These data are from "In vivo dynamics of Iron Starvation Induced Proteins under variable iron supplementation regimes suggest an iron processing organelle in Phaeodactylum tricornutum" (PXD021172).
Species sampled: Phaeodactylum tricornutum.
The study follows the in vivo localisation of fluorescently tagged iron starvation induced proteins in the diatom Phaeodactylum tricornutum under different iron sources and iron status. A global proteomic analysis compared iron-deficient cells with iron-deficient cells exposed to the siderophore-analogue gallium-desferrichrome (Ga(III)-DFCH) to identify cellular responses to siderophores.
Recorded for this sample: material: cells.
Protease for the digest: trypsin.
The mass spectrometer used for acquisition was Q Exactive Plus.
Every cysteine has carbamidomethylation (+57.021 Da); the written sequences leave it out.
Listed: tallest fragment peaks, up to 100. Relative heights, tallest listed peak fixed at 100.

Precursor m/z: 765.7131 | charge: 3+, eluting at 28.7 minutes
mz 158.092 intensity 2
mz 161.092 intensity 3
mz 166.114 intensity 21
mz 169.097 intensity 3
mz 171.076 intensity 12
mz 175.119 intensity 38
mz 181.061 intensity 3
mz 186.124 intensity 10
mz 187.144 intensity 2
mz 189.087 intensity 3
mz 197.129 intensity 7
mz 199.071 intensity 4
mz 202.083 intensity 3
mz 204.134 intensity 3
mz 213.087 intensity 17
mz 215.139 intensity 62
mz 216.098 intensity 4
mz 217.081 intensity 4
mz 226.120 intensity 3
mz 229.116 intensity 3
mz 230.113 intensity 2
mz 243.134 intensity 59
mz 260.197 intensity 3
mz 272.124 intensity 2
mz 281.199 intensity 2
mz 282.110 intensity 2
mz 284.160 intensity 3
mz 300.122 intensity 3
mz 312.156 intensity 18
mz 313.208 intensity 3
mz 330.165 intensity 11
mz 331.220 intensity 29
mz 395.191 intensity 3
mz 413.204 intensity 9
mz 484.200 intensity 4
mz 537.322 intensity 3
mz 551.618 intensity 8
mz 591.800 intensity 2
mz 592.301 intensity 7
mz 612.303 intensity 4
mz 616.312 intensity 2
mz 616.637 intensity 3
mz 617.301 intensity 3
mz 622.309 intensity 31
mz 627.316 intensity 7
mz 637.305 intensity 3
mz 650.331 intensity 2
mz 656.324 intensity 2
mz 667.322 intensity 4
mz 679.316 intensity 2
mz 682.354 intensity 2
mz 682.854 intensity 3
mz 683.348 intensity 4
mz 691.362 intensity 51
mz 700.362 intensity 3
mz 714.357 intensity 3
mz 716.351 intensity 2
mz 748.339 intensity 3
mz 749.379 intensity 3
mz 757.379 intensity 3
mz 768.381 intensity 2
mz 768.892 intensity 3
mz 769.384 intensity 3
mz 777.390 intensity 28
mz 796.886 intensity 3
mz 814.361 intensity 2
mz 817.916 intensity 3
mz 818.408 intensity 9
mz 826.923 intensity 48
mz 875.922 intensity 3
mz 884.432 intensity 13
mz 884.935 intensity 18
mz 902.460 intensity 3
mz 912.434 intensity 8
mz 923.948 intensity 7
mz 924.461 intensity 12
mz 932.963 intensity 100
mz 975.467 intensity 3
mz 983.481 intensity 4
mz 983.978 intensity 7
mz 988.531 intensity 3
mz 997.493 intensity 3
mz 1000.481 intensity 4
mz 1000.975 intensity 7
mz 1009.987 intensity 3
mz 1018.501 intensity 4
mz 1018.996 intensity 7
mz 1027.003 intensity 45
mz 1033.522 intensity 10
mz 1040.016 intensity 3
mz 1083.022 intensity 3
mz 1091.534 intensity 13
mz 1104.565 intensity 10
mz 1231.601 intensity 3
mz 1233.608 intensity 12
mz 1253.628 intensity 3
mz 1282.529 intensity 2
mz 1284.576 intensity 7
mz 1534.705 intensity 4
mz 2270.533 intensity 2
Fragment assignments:
- 175.119: y1
- 331.220: y2
- 166.114: y2 2+
- 997.493: y8
- 591.800: y10 2+
- 1253.628: y11
- 627.316: y11 2+
- 691.362: y12 2+
- 777.390: y14 2+
- 826.923: y15 2+
- 884.432: y16 2+
- 932.963: y17 2+
- 983.481: y18 2+
- 1027.003: y19 2+
- 1091.534: y20 2+
- 243.134: b2
- 330.165: b3
- 158.092: y1-NH3
- 313.208: y2-H2O
- 616.312: y5-H2O
- 617.301: y5-NH3
- 682.354: y12-H2O 2+
- 682.854: y12-NH3 2+
- 768.381: y14-H2O 2+
- 817.916: y15-H2O 2+
- 818.408: y15-NH3 2+
- 875.922: y16-NH3 2+
- 923.948: y17-H2O 2+
- 924.461: y17-NH3 2+
- 1018.501: y19-NH3 2+
- 1083.022: y20-NH3 2+
- 312.156: b3-H2O
- 413.204: b4-H2O
- 215.139: a2
- 161.092: int. ST-CO
- 171.076: int. ST-H2O
- 189.087: int. ST
- 199.071: int. ES-H2O
- 213.087: int. PD
- 216.098: int. QS
- 217.081: int. ES
- 272.124: int. DVG
- 484.200: int. PDVGD
- 612.303: int. PDVGDK
- 884.935: y16 2+ 13C
- 983.978: y18 2+ 13C
- 1018.996: y19-NH3 2+ 13C
Peptide matches:
1. LESTPDVGDKAGQSYLSTDRR (99%)
PTMs: none; Formula: C95H155N29O37; Calculated mass: 2294.1139 Da; Mass error: +1.6 ppm; Intensity explained: 75%; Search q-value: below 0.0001; Order not shown by the fragments: G8-D9, G12-Q13, S14-D19